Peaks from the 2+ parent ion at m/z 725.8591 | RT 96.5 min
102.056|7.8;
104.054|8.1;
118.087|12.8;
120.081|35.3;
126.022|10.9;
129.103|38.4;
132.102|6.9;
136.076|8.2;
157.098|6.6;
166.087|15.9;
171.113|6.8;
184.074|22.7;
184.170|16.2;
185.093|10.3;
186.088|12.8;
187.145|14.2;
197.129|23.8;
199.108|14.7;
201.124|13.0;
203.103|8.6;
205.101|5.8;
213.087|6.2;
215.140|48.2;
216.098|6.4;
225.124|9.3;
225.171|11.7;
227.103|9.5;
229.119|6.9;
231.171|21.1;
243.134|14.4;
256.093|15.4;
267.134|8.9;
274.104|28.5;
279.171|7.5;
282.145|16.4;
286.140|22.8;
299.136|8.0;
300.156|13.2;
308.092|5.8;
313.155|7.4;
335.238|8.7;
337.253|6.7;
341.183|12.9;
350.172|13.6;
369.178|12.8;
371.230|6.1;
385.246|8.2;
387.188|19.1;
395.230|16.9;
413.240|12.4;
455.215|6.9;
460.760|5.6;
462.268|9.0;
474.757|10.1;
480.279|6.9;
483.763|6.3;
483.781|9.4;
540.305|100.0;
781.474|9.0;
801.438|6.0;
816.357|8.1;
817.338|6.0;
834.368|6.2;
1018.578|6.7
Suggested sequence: GDTITNTMTLGDIV
ID confidence: 90%
Formula: C60H103N15O24S
Error: +1.1 ppm
Bond coverage: 5 of 13
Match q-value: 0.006
Residues the ladder does not order: G1-T3, T5-M8, T9-D12
Ion assignments:
Imm-M	104.05
y1	118.09
y2	231.17
b3-H2O	256.09
b3	274.10
b4-H2O	369.18
b4	387.19
b8-H2O	816.36
b8-NH3	817.34
b8	834.37

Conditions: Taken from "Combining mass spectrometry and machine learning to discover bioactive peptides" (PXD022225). The sample originates from Mus musculus. The experiment did not involve protease digestion of the sample. Fragmented using HCD.